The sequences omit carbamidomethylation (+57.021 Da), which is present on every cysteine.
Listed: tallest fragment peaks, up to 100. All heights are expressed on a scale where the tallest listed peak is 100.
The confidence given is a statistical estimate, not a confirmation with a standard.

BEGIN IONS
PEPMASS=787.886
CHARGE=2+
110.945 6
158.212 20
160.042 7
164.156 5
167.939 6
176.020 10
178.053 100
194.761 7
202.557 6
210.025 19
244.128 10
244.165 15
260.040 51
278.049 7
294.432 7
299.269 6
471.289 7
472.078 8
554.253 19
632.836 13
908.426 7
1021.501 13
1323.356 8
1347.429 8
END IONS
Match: DSTHLICAFANTPK, 60%
Precursor neutral mass: 1573.757 Da
Fragment assignments:
- 554.253: b5
- 244.165: y2
- 1021.501: y9
- 908.426: y8

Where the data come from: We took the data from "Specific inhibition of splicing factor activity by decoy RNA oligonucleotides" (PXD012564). This one is from Homo sapiens. For digestion, trypsin was used. The experiment used Q Exactive as its mass spectrometer. These are deconvoluted peaks, so an ion of higher charge, the precursor included, can appear at its 1+ m/z.